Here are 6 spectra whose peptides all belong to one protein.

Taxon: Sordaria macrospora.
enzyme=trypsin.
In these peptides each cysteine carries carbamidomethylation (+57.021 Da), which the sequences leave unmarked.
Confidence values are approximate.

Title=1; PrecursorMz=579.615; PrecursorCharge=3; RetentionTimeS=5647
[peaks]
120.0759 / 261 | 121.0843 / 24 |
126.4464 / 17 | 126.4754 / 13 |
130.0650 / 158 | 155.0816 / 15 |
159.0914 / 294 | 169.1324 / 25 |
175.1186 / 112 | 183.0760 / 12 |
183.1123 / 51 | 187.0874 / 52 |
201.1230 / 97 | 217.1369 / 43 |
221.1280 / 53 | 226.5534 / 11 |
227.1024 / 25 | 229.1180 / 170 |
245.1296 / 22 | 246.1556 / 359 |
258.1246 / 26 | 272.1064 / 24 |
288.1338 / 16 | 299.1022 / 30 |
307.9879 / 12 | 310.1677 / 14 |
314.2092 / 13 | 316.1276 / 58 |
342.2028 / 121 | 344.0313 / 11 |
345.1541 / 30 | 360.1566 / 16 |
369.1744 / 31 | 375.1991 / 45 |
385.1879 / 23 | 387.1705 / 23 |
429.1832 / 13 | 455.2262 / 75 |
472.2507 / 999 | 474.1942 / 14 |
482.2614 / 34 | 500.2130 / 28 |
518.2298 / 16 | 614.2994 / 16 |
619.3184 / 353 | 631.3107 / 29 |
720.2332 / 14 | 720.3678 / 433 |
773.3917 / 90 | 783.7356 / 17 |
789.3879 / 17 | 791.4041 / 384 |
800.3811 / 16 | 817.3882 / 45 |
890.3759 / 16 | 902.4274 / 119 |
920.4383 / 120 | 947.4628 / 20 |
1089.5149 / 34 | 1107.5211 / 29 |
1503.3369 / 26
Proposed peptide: LDLMSAWEATFPEAR
P(correct): 99%
Fragment ions: immonium W at 159.09; y1 at 175.12; a2 at 201.12; int LM-CO at 217.14; int PE at 227.10; b2 at 229.12; int LM at 245.13; y2 at 246.16; int AW at 258.12; int WE-CO at 288.13; a3 at 314.21; int WE at 316.13; b3 at 342.20; int SAW at 345.15; int DLM at 360.16; y3 at 375.20; y4 at 472.25; int SAWE at 474.19; y5 at 619.32; b6 at 631.31; y6 at 720.37; y7-H2O at 773.39; y7 at 791.40; b7 at 817.39; y8-H2O at 902.43; y8 at 920.44

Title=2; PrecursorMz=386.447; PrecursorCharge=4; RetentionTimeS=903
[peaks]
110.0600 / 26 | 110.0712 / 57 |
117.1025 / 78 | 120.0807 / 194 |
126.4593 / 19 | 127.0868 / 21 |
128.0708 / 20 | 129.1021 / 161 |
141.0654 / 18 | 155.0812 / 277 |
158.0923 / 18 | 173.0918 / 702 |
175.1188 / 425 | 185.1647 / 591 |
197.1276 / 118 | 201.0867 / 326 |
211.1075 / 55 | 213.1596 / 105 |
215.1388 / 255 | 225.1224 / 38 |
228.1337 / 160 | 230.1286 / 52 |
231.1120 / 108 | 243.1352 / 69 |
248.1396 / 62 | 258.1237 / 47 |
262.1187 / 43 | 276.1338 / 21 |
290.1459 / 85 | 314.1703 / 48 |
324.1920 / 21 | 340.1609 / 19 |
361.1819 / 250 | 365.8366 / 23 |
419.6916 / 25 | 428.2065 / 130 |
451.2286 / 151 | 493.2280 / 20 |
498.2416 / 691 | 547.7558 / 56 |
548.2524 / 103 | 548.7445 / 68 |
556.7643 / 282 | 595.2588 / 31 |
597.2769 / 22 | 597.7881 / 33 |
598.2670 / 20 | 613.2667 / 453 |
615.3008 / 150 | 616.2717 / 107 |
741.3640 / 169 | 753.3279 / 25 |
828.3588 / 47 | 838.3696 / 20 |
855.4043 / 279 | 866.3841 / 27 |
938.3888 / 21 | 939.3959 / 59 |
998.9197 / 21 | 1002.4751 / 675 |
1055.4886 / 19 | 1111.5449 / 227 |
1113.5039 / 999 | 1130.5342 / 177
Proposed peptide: AELVQFNKDHADR
P(correct): 99%
Fragment ions: immonium H at 110.07; immonium F at 120.08; y1-NH3 at 158.09; a2 at 173.09; y1 at 175.12; int LV-CO at 185.16; b2 at 201.09; int LV at 213.16; int EL-CO at 215.14; int EL-H2O at 225.12; int VQ at 228.13; int EL at 243.14; int QF-CO at 248.14; int FN at 262.12; int QF at 276.13; y2 at 290.15; b3 at 314.17; y3 at 361.18; y7-NH3++ at 419.69; y7++ at 428.21; y8-NH3++ at 493.23; y4 at 498.24; y9-H2O++ at 556.76; y5-H2O at 595.26; y5 at 613.27; y10++ at 615.30; y6 at 741.36; y7 at 855.40; y8 at 1002.48; y9-NH3 at 1113.50; y9 at 1130.53

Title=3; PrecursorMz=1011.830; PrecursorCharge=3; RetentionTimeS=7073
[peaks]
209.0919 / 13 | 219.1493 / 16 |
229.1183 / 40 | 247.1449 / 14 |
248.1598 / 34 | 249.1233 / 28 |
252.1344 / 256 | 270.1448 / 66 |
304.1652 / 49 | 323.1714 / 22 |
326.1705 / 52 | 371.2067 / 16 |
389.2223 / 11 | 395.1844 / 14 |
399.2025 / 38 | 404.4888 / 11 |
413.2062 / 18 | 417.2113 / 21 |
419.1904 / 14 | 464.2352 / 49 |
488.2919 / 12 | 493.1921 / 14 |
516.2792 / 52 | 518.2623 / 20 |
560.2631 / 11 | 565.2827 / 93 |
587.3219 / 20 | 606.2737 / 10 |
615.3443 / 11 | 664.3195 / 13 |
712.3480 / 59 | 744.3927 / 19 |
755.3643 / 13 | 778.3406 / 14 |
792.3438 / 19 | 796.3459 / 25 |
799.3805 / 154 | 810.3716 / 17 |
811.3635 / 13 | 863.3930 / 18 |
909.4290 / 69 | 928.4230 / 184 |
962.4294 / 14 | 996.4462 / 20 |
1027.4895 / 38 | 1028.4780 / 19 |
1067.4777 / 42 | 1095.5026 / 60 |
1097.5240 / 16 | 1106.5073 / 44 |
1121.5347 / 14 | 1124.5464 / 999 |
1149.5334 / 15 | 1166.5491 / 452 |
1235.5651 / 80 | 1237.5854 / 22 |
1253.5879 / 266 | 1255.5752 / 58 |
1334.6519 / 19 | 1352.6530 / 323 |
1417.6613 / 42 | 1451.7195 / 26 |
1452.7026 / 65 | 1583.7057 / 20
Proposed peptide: VGFVDYDIWAPATFVVEPVESFTSQ[Deamidated]TK
P(correct): 95%
Fragment ions: int FV-CO at 219.15; int DI at 229.12; int FV at 247.14; y2 at 248.16; int TF at 249.12; int PAT-H2O at 252.13; int PAT at 270.14; b3 at 304.17; int VEP at 326.17; int IWA at 371.21; int PATF at 417.21; int GFVD at 419.19; y4 at 464.24; int VDYD at 493.19; int PATFV at 516.28; b5 at 518.26; y5 at 565.28; int PATFVV at 615.34; y6 at 712.35; b7-H2O at 778.34; b7 at 796.35; y7 at 799.38; b8 at 909.43; y8 at 928.42; y9 at 1027.49; b9 at 1095.50; y10 at 1124.55; b10 at 1166.55; y11-H2O at 1235.57; y11 at 1253.59; b12 at 1334.65; y12 at 1352.65; b13-H2O at 1417.66; y13 at 1451.72

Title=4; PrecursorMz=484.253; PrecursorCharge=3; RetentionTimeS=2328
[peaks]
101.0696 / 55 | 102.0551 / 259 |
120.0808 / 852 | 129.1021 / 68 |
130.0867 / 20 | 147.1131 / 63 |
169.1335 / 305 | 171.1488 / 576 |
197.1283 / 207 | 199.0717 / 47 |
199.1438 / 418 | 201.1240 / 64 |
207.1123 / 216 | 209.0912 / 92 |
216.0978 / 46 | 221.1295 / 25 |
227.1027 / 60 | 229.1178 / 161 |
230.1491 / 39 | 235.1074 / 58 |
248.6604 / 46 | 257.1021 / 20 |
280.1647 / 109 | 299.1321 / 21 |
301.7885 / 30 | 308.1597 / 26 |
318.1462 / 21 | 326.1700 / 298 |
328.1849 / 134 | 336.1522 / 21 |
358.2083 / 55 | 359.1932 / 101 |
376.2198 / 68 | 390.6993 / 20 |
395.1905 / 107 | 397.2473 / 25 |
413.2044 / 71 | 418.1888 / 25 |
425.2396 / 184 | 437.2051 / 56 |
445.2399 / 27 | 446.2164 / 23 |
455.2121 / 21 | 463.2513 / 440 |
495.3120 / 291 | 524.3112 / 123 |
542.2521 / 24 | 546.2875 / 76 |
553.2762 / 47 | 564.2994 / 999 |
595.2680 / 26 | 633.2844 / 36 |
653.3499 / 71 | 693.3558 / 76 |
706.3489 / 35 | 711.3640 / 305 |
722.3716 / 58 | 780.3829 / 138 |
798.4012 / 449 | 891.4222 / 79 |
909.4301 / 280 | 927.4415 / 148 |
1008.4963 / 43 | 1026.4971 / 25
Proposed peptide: VVEPVESFTSQTK
P(correct): 99%
Fragment ions: immonium Q at 101.07; immonium E at 102.06; immonium F at 120.08; y1-H2O at 129.10; y1-NH3 at 130.09; y1 at 147.11; int PV-CO at 169.13; a2 at 171.15; int PV at 197.13; b2 at 199.14; int VE-CO at 201.12; int SF-CO at 207.11; int EP-H2O at 209.09; int SQ at 216.10; int EP at 227.10; int VE at 229.12; y2-H2O at 230.15; int SF at 235.11; int VEP-H2O at 308.16; int VEP at 326.17; b3 at 328.18; y3-H2O at 358.21; y3-NH3 at 359.19; y3 at 376.22; y7-H2O++ at 390.70; a4 at 397.25; int PVES at 413.20; b4 at 425.24; y4-H2O at 445.24; int EPVE at 455.21; y4 at 463.25; b5 at 524.31; y5-H2O at 546.29; y10-H2O++ at 553.28; y5 at 564.30; b6 at 653.35; y6-H2O at 693.36; y6 at 711.36; b7-H2O at 722.37; y7-H2O at 780.38; y7 at 798.40; y8-H2O at 909.43; y8 at 927.44; y9-H2O at 1008.50

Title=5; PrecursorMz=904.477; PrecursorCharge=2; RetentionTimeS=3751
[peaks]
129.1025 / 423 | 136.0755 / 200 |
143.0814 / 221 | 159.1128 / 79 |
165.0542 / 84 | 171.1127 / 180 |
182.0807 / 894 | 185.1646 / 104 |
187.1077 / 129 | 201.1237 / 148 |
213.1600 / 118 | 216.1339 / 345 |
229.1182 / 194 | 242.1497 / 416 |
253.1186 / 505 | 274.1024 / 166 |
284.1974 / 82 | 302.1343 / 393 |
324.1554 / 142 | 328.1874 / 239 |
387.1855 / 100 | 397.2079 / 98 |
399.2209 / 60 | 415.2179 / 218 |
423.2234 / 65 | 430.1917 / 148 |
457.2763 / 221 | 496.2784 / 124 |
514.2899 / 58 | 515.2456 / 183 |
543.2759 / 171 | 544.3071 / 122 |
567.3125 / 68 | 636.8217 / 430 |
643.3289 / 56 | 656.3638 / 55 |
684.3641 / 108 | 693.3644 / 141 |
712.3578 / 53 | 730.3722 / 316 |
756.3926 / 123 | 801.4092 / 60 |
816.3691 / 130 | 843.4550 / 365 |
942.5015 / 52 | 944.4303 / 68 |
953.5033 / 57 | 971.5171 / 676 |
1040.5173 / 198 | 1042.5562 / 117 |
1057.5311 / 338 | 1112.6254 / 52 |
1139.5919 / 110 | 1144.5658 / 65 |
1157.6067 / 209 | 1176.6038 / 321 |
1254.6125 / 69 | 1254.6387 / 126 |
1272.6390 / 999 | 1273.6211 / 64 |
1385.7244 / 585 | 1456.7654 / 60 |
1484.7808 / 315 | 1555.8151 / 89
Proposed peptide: SKLQSGELQSVDLVAAY
P(correct): 99%
Fragment ions: immonium Y at 136.08; int AA at 143.08; int SV-CO at 159.11; int VA at 171.11; y1 at 182.08; int LV-CO at 185.16; int SV at 187.11; int DL-CO at 201.12; int LV at 213.16; b2 at 216.13; int DL at 229.12; int LQ at 242.15; y2 at 253.12; int SGE at 274.10; int LVA at 284.20; int SVD at 302.13; y3 at 324.16; int VDL at 328.19; int SGEL at 387.19; int DLVA at 399.22; int SVDL at 415.22; y4 at 423.22; int QSVD at 430.19; b4 at 457.28; b5 at 544.31; b12++ at 636.82; b13-H2O++ at 684.36; b13++ at 693.36; b7-H2O at 712.36; b7 at 730.37; b8 at 843.46; b9-H2O at 953.50; b9 at 971.52; b11 at 1157.61; b12-H2O at 1254.64; b12 at 1272.64; b13 at 1385.72; b14 at 1484.78

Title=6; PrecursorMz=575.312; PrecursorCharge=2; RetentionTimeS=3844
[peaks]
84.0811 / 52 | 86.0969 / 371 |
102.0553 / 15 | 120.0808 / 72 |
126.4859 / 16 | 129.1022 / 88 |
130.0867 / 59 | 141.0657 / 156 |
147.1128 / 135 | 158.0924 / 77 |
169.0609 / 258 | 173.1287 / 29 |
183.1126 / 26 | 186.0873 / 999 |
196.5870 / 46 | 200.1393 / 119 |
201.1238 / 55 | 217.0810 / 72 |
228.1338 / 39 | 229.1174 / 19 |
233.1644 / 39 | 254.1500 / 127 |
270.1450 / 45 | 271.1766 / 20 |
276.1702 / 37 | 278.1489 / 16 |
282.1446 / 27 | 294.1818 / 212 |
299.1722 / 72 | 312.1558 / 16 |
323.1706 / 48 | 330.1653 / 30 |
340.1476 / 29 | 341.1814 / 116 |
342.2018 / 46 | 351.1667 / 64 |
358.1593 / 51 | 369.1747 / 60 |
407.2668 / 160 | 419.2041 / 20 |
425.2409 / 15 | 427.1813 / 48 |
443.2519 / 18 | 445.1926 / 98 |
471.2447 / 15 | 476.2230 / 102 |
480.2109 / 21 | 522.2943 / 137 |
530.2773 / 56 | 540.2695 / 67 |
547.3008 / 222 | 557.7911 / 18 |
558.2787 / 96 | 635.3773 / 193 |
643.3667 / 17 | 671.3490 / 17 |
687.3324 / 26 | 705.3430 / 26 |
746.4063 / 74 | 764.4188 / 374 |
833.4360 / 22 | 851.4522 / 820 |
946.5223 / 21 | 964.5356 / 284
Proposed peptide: ANLSELN[Deamidated]LFK
P(correct): 99%
Fragment ions: immonium K-NH3 at 84.08; immonium L/I at 86.10; immonium E at 102.06; immonium F at 120.08; y1-H2O at 129.10; y1-NH3 at 130.09; y1 at 147.11; a2 at 158.09; b2-NH3 at 169.06; int LS-CO at 173.13; int LS-H2O at 183.11; b2 at 186.09; int NL-CO at 200.14; int LS at 201.12; int SE at 217.08; int NL at 228.13; int LN[Deamidated] at 229.12; a3 at 271.18; y2-H2O at 276.17; b3-NH3 at 282.14; y2 at 294.18; b3 at 299.17; int LSE-H2O at 312.16; int LSE at 330.17; int LN[Deamidated]L at 342.20; int ELN[Deamidated] at 358.16; b4-NH3 at 369.17; y3 at 407.27; int LSEL at 443.25; int SELN[Deamidated] at 445.19; int ELN[Deamidated]L at 471.24; y4 at 522.29; y5 at 635.38; y6-H2O at 746.41; y6 at 764.42; y7-H2O at 833.44; y7 at 851.45; y8-H2O at 946.52; y8 at 964.54

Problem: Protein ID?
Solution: Amidase domain-containing protein (SMACR_07005, A0A8S8ZT19).

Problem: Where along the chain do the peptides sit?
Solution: SKLQSGELQSVDLVAAY (94-110), ANLSELNLFK (210-219), VGFVDYDIWAPATFVVEPVESFTSQTK (352-378), VVEPVESFTSQTK (366-378), AELVQFNKDHADR (447-459), LDLMSAWEATFPEAR (559-573).

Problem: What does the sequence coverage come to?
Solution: 82 out of 582 residues (14%).